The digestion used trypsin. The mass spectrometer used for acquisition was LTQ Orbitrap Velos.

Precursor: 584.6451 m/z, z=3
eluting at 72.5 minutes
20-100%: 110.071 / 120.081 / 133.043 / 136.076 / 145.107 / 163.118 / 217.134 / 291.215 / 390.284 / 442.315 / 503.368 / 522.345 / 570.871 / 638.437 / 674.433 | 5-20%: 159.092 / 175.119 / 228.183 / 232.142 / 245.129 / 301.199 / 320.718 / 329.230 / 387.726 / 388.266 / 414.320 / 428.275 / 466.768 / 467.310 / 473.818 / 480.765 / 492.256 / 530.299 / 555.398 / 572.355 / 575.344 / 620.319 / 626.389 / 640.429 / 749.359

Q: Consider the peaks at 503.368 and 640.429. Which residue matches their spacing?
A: The spacing comes out at 137.061. That corresponds to histidine (H), residue mass 137.059.

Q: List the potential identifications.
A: [iTRAQ4plex]-SPYQEFTDHLVK[iTRAQ4plex]
Match probability: 0.99

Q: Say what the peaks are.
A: 291.22 [y1] | 110.07 [H immonium] | 390.28 [y2] | 120.08 [F immonium] | 503.37 [y3] | 136.08 [Y immonium] | 301.20 [a2] | 749.36 [b5] | 640.43 [y4] | 232.14 [b1] | 620.32 [b4] | 320.72 [y4²⁺] | 492.26 [b3]

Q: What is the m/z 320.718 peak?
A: m/z 320.718: y4²⁺, the last 4 residues (HLVK), charge 2+.

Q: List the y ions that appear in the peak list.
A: y1, y2, y3 and y4.

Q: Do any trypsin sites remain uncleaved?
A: Missed cleavages: none.